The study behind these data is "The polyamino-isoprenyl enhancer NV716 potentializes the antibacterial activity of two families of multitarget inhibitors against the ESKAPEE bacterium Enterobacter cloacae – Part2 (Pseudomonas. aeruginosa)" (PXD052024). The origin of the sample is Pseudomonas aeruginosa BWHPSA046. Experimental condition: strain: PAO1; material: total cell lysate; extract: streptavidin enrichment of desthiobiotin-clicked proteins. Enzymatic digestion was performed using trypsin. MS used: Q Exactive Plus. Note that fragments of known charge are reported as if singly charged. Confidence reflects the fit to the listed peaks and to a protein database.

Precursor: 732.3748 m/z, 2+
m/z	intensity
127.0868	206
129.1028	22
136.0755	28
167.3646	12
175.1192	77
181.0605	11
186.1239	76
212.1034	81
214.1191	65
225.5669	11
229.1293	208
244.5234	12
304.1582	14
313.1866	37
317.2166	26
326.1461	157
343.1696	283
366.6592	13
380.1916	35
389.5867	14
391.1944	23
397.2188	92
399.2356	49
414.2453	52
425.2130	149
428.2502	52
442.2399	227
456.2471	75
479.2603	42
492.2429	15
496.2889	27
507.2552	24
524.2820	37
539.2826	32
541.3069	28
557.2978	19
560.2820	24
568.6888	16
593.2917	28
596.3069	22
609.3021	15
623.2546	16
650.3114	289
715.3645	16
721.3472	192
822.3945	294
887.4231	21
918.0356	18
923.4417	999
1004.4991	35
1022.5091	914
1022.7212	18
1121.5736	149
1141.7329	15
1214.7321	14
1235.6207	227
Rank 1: GK(carb)NVVTTAGTTSER, 0.85; alternatively anything else, 0.15
Calculated mass: 1462.7376 Da; Precursor mass error: -1.7 ppm; Matched intensity: 83%; Observed mass: 1462.735 Da
Assignments:
175.1192	y(1)
186.1239	int(NV-CO)
212.1034	b(2)-NH3
214.1191	int(NV)
229.1293	b(2)
304.1582	y(2)
313.1866	int(NVV)
326.1461	b(3)-NH3
343.1696	b(3)
391.1944	y(3)
414.2453	a(4)
425.2130	b(4)-NH3
442.2399	b(4)
492.2429	y(4)
524.2820	b(5)-NH3
541.3069	b(5)
593.2917	y(5)
609.3021	y(12)-H2O++
650.3114	y(6)
721.3472	y(7)
822.3945	y(8)
923.4417	y(9)
1004.4991	y(10)-H2O
1022.5091	y(10)
1121.5736	y(11)
1235.6207	y(12)